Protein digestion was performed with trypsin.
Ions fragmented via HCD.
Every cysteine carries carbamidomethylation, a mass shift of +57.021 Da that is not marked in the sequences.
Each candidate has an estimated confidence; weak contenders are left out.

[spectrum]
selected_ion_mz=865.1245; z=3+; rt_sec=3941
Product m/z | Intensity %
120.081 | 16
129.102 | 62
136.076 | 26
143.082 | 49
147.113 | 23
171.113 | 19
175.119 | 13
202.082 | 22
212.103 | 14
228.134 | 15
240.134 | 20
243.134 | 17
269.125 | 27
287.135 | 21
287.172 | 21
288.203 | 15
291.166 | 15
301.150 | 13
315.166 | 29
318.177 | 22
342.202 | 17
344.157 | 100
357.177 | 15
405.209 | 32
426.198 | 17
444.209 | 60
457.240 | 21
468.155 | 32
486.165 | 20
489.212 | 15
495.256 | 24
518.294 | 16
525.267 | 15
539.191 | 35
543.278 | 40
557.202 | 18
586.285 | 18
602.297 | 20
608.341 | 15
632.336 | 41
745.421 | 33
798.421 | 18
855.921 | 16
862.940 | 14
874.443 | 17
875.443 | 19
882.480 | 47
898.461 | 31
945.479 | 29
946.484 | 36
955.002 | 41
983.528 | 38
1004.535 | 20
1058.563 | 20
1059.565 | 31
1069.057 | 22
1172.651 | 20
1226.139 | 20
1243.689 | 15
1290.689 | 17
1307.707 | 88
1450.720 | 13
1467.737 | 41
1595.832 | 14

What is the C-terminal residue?
K, that is, lysine.

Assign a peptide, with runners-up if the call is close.
(+43.01)-VSGGLEVLAEKCPNLTHLNLSGNK, probability 0.99

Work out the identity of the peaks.
147.113	y_1
318.177	y_3
405.209	y_4
518.294	y_5
632.336	y_6
745.421	y_7
882.480	y_8
983.528	y_9
1307.707	y_12
1467.737	y_13
1595.832	y_14
862.940	y_15++
898.461	y_16++
955.002	y_17++
1004.535	y_18++
1069.057	y_19++
1226.139	y_23++
143.082	b_1
287.135	b_3
344.157	b_4
457.240	b_5
586.285	b_6
129.102	y_1-H2O
301.150	y_3-NH3
1290.689	y_12-NH3
1450.720	y_13-NH3
946.484	y_17-NH3++
212.103	b_2-H2O
269.125	b_3-H2O
171.113	internal GL
202.082	internal SGG
228.134	internal NL
243.134	internal LE
315.166	internal NLS
342.202	internal LEV
357.177	internal GGLE
489.212	internal AEKC